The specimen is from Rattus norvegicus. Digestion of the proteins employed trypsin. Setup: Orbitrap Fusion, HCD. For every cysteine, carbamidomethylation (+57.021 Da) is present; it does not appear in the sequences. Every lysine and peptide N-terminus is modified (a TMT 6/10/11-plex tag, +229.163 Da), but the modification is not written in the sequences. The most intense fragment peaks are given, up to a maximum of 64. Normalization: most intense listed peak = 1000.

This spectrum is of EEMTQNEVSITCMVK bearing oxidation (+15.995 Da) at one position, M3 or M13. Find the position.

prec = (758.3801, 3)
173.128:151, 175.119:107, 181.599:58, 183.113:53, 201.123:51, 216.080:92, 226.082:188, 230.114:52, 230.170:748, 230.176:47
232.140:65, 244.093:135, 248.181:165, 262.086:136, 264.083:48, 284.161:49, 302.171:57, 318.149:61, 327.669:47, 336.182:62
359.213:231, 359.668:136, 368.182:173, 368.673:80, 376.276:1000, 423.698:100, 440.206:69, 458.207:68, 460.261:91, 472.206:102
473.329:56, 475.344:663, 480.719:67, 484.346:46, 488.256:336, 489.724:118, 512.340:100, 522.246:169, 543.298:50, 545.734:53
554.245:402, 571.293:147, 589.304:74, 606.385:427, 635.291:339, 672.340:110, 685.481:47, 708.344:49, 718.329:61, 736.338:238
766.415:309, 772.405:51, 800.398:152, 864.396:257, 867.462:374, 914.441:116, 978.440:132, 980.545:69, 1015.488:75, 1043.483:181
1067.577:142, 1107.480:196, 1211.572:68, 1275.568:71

The site that agrees with y3 at 606.385, b3 at 635.291 and y5 at 867.462 is M3 and not M13. The site of modification is M3; the peptide is EEM[Oxidation]TQNEVSITCMVK.

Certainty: 99%
Marked peaks: internal SI-CO = 173.128, internal SI-H2O = 183.113, internal SI = 201.123, internal NE-H2O = 226.082, internal TQ = 230.114, tag ion = 230.170, internal NE = 244.093, internal TC = 262.086, internal SIT-H2O = 284.161, internal SIT = 302.171, b1 = 359.213, y1 = 376.276, a2 = 460.261, y2 = 475.344, b2 = 488.256, b3-CH4SO = 571.293, y3 = 606.385, b3 = 635.291, b4-CH4SO = 672.340, a4 = 708.344, b4-H2O = 718.329, b4 = 736.338, y4 = 766.415, b5-CH4SO = 800.398, b5 = 864.396, y5 = 867.462, b6-CH4SO = 914.441, b6 = 978.440, y6 = 980.545, b7-CH4SO = 1043.483, y7 = 1067.577, b7 = 1107.480, b9-H2O = 1275.568